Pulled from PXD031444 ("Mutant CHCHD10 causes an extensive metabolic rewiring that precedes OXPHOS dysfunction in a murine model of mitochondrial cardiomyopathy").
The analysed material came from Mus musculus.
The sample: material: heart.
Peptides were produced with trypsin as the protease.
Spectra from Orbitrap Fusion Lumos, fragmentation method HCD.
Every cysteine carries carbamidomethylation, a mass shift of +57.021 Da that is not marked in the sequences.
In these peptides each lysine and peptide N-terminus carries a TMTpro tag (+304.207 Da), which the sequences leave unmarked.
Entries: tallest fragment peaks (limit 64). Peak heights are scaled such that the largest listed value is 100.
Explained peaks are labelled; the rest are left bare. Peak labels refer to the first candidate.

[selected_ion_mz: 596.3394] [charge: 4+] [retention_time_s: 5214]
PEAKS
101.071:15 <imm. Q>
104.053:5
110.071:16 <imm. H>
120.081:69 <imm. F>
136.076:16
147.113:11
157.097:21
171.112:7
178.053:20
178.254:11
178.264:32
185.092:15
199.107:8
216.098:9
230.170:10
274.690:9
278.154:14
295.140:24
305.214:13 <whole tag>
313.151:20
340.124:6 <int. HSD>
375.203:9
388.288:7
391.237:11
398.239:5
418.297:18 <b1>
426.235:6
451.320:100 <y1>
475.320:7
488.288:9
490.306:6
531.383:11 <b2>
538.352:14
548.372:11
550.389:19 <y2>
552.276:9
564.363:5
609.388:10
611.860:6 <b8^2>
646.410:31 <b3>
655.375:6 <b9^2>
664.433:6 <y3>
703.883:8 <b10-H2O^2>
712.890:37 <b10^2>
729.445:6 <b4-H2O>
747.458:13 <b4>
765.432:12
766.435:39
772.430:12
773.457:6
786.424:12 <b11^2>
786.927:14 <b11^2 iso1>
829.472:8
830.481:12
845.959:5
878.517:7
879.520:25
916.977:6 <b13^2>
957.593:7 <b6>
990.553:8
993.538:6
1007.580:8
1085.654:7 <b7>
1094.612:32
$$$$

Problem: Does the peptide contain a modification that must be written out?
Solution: No modifications to list.

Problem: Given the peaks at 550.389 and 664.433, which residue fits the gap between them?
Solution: Gap of 114.044 observed, consistent with residue mass 114.043 for asparagine (N).

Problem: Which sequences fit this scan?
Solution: ILDTPLQHSDFFNVK [near certain]

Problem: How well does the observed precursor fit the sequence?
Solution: Referenced to the computed m/z of 596.3383, the error is +1.9 ppm.

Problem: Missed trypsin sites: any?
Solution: None.

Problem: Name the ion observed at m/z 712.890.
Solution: The peak at m/z 712.890 belongs to b10^2, i.e. the first 10 residues (ILDTPLQHSD), charge 2+.